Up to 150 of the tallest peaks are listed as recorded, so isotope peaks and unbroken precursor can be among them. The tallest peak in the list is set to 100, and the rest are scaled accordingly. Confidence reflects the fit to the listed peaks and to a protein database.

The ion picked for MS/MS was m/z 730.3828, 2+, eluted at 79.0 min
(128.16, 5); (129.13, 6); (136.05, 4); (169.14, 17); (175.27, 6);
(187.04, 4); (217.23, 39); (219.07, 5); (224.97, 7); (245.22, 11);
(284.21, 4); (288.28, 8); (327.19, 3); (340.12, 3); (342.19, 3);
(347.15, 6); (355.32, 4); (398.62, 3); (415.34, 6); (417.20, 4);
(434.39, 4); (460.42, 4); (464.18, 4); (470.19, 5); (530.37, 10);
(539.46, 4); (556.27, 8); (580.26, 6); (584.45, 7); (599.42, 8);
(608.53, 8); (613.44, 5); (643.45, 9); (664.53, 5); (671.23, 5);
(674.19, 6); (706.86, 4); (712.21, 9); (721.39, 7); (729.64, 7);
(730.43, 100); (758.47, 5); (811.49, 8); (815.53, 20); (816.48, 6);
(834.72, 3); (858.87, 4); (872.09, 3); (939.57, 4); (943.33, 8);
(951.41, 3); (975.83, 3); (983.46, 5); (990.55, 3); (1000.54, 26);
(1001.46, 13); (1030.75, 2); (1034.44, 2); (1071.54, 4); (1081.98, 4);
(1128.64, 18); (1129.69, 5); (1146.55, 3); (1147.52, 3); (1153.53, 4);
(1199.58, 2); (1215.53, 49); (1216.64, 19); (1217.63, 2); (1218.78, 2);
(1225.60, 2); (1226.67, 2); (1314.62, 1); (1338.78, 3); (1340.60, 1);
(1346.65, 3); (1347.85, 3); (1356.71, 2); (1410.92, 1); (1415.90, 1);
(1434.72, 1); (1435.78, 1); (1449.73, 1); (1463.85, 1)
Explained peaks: 175.27 y1 | 288.28 y2 | 417.20 y3 | 530.37 y4 | 643.45 y5 | 758.47 y6 | 815.53 y7 | 1000.54 y9 | 1071.54 y10 | 1128.64 y11 | 1215.53 y12 | 608.53 y12^2 | 1346.65 y13 | 245.22 b2 | 460.42 b5 | 983.46 y9-17 | 599.42 y12-18^2 | 217.23 a2 | 721.39 precursor-18^2 | 816.48 y7 isotope | 1001.46 y9 isotope | 1129.69 y11 isotope | 1216.64 y12 isotope | 1347.85 y13 isotope
Top candidate: IMSGAGQGDILELR (confidence 99%)
Calculated mass: 1458.7501 Da | Mass error: +0.7 ppm | Share of listed intensity explained: 46% | Bonds covered: 12 of 13 | Protein: P-type phospholipid transporter (abca1b, E7F2Y6) | Location: 1922-1935 | Species: Danio rerio

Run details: Taxon: Danio rerio. Proteins were cut into peptides with trypsin. Tandem mass spectra were obtained on LTQ Orbitrap by means of HCD fragmentation. MS2 resolution: low (0.5 m/z tolerance).